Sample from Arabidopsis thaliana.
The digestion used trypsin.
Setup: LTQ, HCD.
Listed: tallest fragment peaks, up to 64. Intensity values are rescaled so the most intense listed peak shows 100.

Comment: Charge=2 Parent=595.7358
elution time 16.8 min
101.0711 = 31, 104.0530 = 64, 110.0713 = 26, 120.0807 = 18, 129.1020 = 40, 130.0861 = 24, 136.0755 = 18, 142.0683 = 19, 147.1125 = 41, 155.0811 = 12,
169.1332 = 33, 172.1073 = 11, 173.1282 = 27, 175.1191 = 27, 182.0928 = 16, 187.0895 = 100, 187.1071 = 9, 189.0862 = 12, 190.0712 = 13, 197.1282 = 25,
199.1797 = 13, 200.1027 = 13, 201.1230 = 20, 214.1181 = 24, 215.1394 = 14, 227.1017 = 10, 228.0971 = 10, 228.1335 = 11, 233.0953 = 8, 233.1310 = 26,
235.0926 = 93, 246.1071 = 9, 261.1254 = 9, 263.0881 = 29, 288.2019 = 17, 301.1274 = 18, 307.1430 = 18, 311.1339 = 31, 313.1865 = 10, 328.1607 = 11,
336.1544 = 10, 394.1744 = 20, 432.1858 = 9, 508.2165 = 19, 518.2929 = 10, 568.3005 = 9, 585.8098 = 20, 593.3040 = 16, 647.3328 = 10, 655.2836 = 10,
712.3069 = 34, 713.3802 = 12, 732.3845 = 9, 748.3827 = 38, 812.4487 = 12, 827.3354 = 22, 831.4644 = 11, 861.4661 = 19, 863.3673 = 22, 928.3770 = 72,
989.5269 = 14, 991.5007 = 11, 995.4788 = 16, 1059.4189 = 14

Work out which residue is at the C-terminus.
K = lysine.

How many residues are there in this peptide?
It has 10 residues.

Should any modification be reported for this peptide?
Yep: carbamidomethylation on C9.

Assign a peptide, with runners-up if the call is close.
- MMTDGFNSC(+57.02)K, 99%

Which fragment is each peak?
104.05: immonium M
120.08: immonium F
129.10: y1-H2O+
130.09: y1-NH3+
147.11: y1+
235.09: a2+
263.09: b2+
307.14: y2+
394.17: y3+
508.22: y4+
655.28: y5+
712.31: y6+
827.34: y7+
928.38: y8+
1059.42: y9+

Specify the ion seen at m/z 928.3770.
m/z 928.3770: y8+, the last 8 residues (TDGFNSCK), charge 1+.

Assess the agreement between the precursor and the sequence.
Referenced to the computed m/z of 595.7356, the error is +0.4 ppm.

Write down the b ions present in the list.
b2.